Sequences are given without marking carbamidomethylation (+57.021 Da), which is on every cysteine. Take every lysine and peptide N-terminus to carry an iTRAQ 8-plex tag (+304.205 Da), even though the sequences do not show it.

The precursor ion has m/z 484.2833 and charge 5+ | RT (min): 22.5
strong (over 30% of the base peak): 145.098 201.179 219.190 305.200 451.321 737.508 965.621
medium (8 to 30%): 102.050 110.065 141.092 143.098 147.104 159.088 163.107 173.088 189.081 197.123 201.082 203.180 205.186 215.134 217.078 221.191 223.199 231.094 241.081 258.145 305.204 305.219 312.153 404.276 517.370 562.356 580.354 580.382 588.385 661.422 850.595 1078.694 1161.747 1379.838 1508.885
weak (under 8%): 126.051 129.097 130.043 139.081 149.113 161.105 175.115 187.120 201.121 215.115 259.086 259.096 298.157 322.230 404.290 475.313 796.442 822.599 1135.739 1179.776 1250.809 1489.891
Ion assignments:
  965.621 b3
  451.321 y1
  737.508 b1
  1161.747 b5-18
  850.595 b2
  1508.885 b8
  1379.838 b7
  580.354 y2
  1078.694 b4
  562.356 y2-18
  796.442 y4
  1250.809 b6
  822.599 a2
  1179.776 b5
Plausible peptides:
1. KLDLTAEELSEEK	high
PTMs: only the fixed ones | Chemical formula: C85[13C]21H181N24[15N]3O35 | Error: -1.1 ppm | Share of listed intensity explained: 32% | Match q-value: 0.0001 | Order not fixed by the main ion series: S10-E11

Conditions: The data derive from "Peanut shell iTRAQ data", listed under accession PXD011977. Sample organism: Arachis hypogaea. Sample details: run type: fraction series; material: shell; extract: high-pH reversed-phase peptide fraction; itraq channels: mixed treatment conditions. The peptides come from proteins digested with trypsin. Instrument used: TripleTOF 5600.